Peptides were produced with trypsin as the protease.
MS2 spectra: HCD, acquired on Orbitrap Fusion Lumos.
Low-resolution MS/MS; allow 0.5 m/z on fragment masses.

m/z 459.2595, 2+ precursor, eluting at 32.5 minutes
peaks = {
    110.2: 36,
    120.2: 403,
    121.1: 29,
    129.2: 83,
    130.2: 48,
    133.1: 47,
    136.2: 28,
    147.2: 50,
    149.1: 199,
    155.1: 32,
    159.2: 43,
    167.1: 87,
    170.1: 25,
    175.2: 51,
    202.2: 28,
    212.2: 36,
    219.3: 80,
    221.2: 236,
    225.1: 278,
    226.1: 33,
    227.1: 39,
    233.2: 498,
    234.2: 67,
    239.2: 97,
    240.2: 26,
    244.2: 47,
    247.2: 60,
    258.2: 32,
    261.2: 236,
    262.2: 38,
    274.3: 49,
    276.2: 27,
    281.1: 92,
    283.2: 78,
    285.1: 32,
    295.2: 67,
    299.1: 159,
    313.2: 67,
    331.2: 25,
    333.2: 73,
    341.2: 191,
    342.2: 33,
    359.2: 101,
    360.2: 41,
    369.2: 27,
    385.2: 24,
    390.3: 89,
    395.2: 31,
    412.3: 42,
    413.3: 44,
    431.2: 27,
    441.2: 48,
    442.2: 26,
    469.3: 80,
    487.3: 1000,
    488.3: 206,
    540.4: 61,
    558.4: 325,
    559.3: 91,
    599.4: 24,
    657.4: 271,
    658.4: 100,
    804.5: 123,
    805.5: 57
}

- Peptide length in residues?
  The peptide has 9 residues.

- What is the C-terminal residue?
  Lysine (K)

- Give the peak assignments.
  120.2 (F immonium), 129.2 (y1-H2O), 147.2 (y1), 233.2 (a2), 258.2 (y2-H2O), 261.2 (b2), 276.2 (y2), 333.2 (y3), 390.3 (y4), 413.3 (b4-H2O), 431.2 (b4), 469.3 (y5-H2O), 487.3 (y5), 488.3 (y5 13C), 540.4 (y6-H2O), 558.4 (y6), 559.3 (y6 13C), 657.4 (y7), 658.4 (y7 13C), 804.5 (y8), 805.5 (y8 13C)

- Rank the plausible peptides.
  IFVAPGGEK
P(correct): 99%
Other contenders: -

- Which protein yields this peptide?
  Uncharacterized protein (Tb10.6k15.2510, Q38AG1), residues 141 to 149.

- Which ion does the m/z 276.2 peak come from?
  The signal at m/z 276.2 corresponds to y2, namely the last 2 residues (EK), charge 1+.

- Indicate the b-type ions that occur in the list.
  b2 and b4.